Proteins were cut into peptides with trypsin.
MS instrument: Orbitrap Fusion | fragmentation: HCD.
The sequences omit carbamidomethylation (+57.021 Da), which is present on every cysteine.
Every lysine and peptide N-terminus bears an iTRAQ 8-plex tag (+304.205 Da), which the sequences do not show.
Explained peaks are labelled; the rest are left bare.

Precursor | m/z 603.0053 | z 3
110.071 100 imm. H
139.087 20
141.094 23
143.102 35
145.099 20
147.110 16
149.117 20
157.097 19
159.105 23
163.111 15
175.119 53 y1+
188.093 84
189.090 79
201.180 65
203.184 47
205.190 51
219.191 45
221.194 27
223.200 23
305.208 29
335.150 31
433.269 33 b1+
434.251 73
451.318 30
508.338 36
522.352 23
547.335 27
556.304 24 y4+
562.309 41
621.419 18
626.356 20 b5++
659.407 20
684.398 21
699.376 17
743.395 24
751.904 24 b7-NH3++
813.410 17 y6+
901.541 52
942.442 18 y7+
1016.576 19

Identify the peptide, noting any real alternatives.
1. QKEQEHMIR, 0.99

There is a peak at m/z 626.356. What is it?
At m/z 626.356 the ion is b5++, which denotes the first 5 residues (QKEQE), charge 2+.

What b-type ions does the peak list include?
b1 and b5.